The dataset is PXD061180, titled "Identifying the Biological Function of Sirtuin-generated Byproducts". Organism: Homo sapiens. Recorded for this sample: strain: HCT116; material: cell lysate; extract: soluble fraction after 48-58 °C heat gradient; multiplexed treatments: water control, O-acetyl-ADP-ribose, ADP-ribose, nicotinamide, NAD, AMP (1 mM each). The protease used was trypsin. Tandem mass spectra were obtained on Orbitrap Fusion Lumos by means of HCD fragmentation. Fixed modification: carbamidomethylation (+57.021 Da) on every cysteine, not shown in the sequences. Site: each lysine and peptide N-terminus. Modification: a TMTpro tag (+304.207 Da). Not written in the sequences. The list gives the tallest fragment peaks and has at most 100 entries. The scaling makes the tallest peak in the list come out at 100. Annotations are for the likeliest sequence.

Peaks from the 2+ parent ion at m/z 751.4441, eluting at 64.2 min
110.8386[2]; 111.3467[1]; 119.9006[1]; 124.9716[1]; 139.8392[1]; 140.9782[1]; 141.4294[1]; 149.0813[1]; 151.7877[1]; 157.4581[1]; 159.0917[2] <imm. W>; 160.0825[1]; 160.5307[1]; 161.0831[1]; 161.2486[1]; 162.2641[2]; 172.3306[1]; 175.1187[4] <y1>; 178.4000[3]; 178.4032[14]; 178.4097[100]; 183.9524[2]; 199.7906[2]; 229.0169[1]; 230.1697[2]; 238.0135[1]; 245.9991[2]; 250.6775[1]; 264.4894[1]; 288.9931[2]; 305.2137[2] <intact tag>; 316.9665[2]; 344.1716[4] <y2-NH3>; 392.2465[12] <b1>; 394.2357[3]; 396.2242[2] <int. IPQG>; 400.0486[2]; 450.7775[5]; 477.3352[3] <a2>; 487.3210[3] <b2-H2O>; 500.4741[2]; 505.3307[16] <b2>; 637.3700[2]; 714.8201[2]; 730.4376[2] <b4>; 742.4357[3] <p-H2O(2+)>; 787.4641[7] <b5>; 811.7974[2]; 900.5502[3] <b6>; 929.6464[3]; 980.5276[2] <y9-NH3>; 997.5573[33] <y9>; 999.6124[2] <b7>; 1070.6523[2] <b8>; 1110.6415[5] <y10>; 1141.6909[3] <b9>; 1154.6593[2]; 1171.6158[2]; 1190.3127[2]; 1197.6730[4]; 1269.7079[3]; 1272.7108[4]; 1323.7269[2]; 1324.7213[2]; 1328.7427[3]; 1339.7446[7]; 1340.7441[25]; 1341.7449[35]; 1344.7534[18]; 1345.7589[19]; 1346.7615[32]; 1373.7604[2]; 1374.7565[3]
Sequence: SIPQGIVAAWR (99%)
Formula: C63[13C]7H113N17[15N]2O17
Calculated monoisotopic mass: 1500.8737 Da
Intensity explained: 25%
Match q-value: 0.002
Organism: Homo sapiens